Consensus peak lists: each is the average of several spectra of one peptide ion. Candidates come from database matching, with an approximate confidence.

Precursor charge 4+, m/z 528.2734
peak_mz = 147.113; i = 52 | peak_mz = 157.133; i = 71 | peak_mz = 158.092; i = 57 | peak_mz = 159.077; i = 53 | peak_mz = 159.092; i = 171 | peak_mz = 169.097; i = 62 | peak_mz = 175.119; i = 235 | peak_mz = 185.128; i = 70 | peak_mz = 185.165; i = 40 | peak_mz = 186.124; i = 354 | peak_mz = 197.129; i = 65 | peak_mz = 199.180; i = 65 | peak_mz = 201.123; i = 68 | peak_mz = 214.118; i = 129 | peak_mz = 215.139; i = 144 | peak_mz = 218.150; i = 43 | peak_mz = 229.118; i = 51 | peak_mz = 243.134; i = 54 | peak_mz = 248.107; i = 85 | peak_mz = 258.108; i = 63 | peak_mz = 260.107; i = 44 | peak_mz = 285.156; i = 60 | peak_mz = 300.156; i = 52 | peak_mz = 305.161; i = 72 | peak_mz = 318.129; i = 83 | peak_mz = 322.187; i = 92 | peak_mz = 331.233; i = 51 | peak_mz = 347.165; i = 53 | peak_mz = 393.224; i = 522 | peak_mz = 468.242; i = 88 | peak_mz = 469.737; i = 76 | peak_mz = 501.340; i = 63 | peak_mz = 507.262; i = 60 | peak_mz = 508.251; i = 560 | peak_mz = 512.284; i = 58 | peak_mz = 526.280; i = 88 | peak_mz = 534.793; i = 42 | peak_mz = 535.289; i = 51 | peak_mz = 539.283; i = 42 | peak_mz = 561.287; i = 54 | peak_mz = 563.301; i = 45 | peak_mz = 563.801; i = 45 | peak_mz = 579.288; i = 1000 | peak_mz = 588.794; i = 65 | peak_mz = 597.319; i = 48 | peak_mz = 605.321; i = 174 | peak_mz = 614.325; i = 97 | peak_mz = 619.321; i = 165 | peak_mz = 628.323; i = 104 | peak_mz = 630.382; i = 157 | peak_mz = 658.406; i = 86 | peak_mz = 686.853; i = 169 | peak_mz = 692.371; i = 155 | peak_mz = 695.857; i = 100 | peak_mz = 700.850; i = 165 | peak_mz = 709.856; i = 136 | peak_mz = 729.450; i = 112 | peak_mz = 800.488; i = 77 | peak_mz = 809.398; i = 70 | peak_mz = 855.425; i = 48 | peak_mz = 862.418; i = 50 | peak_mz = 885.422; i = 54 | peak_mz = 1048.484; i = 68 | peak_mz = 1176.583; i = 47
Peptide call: ELKDAGADRIWYIADAFR (near certain, 99%)
Chemical formula: C96H144N26O28; Share of listed intensity explained: 57%; Bond coverage: 9 of 17; From protein: Carbamoyl phosphate synthase large chain (carB, P00968); Protein's organism: Escherichia coli
Ion assignments:
157.133 → int. IA-CO
158.092 → y1-NH3+
159.092 → Imm-W
175.119 → y1+
185.128 → int. IA
215.139 → a2+
243.134 → b2+
258.108 → int. ADA
300.156 → int. IAD
305.161 → y2-NH3+
322.187 → y2+
393.224 → y3+
468.242 → b4-H2O+
469.737 → b9-H2O++
508.251 → y4+
526.280 → b10-H2O++
535.289 → b10++
539.283 → b5-H2O+
579.288 → y5+
619.321 → b11-H2O++
628.323 → b11++
692.371 → y6+
700.850 → b12-H2O++
709.856 → b12++

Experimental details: Sample species: Escherichia coli. Fragmentation by HCD.